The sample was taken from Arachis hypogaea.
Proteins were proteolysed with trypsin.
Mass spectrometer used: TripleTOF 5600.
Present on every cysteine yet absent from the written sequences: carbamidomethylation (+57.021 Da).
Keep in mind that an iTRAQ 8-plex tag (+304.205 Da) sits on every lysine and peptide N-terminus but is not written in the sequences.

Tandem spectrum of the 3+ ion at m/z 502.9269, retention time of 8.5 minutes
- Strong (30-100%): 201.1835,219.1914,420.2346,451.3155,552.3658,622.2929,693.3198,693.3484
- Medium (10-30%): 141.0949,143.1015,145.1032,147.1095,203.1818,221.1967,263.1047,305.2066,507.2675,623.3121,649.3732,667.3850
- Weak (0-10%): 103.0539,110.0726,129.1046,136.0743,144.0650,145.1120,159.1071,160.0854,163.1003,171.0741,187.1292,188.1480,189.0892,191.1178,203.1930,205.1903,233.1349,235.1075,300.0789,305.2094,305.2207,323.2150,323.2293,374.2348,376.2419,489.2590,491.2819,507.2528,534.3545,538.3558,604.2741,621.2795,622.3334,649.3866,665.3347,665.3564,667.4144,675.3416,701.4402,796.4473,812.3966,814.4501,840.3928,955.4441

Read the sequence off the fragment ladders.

The precursor has m/z 502.9269 and charge 3+, which gives a neutral mass of 1505.759 Da.

For the y series, read from the C-terminus and start from water plus a proton (19.018):
y1 451.3155: +432.2977 = K(+304.21)
y2 552.3658: +101.0503 = T
y3 667.3850: +115.0192 = D
y4 814.4501: +147.0651 = F
Last y ion to whole peptide (MH+): 692.32 = an open gap

b ladder, read from the N-terminal end, beginning with a proton (1.007):
b1 420.2346: +419.2273 = possibly D, after taking off the terminal +304.21
b2 507.2675: +87.0329 = S
b3 622.2929: +115.0254 = D
b4 693.3198: +71.0269 = A
b5 840.3928: +147.0730 = F
From the last b ion up to MH+ less water: 648.36 = an open gap

These singly charged ions give only part of the sequence: [419.2273 Da]SDAFDTK.

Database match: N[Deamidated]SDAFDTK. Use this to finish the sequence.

[iTRAQ8plex]-N[Deamidated] weighs 419.232, for the gap of 419.2273.
Calculated mass 1505.782 Da; observed 1505.759 Da.

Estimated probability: 99%
Fragment assignments: 305.2094 cleaved tag; 420.2346 b(1); 451.3155 y(1); 489.2590 b(2)-H2O; 507.2675 b(2); 534.3545 y(2)-H2O; 552.3658 y(2); 604.2741 b(3)-H2O; 622.2929 b(3); 649.3866 y(3)-H2O; 665.3347 a(4); 667.3850 y(3); 693.3198 b(4); 796.4473 y(4)-H2O; 812.3966 a(5); 814.4501 y(4); 840.3928 b(5); 955.4441 b(6)